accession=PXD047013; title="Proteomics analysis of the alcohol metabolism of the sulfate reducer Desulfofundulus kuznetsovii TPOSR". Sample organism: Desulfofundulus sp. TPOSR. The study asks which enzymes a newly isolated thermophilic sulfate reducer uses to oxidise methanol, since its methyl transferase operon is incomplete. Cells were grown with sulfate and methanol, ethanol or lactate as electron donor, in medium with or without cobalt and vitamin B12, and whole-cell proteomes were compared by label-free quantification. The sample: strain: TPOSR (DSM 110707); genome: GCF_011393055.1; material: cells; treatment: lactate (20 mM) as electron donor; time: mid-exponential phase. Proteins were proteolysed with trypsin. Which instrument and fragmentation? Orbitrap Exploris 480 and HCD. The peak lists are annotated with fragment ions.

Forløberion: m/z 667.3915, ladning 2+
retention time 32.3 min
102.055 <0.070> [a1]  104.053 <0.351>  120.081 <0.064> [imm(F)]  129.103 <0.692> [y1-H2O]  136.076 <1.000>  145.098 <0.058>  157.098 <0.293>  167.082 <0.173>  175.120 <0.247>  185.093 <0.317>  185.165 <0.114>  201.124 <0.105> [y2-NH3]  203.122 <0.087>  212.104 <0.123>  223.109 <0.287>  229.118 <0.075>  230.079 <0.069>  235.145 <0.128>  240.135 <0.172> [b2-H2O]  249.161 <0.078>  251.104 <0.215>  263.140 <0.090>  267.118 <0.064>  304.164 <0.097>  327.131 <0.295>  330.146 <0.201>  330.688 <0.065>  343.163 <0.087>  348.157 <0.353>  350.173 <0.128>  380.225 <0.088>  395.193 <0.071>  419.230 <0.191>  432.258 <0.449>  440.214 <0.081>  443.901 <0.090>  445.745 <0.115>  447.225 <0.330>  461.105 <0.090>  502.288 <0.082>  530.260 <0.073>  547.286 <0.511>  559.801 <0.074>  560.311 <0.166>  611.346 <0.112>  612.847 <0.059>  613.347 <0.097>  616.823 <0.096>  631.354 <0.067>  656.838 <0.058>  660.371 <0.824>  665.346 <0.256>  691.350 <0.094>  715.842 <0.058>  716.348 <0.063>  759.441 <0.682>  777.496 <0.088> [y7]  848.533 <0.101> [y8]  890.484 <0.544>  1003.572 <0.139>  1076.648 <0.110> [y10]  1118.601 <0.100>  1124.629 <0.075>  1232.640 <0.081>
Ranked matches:
1. EKDLALFVSLAK	90%
Mods: none; Theoretical neutral mass: 1332.7653 Da; Matched intensity: 11%; Bonds covered: 3 of 11; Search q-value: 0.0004; Precursor neutral mass: 1332.768 Da